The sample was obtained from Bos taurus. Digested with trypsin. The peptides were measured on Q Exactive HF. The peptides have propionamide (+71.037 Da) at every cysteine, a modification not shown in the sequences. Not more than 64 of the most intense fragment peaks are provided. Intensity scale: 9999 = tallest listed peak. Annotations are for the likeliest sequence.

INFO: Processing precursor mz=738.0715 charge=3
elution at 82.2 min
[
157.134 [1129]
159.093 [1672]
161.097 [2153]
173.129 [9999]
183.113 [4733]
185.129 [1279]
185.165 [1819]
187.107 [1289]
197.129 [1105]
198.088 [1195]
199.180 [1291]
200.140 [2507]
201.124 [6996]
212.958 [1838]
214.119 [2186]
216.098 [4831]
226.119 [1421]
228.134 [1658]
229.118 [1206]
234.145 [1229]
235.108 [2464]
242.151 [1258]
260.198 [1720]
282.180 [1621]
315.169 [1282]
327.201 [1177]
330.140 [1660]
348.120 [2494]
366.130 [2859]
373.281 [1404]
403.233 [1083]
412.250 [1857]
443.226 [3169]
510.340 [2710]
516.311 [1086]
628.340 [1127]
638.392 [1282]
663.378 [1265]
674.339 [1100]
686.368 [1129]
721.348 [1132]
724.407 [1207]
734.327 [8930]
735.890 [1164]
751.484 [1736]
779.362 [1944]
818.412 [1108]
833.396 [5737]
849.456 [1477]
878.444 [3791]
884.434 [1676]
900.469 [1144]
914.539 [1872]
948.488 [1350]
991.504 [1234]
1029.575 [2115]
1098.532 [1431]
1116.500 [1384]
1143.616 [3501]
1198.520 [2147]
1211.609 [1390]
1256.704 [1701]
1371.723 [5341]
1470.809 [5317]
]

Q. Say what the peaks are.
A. a_2 at 173.129, b_2-18 at 183.113, int(NT-18) at 198.088, int(NI-28) at 200.140, b_2 at 201.124, int(VN) at 214.119, int(NT) at 216.098, int(NI) at 228.134, int(DL) at 229.118, int(LQ) at 242.151, y_2 at 260.198, b_3-18 at 282.180, int(TVN) at 315.169, int(NIV) at 327.201, int(NTN) at 330.140, y_3 at 373.281, int(NTNI) at 443.226, y_4 at 510.340, y_5 at 638.392, y_11(2+) at 686.368, b_7-18 at 724.407, y_12(2+) at 735.890, y_6 at 751.484, y_14(2+) at 849.456, y_7 at 914.539, y_16-17(2+) at 948.488, y_8 at 1029.575, y_9 at 1143.616, y_10 at 1256.704, y_11 at 1371.723, y_12 at 1470.809

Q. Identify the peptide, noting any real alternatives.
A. VTVNTNIVDLNDYLQHILK, probability 0.99

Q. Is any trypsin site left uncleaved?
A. It has none.

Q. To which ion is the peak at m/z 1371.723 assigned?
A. mz=1371.723; ion=y_11; description=the last 11 residues (DLNDYLQHILK), charge 1+

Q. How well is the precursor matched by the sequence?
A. The theoretical m/z is 738.0706, which gives an error of +1.2 ppm.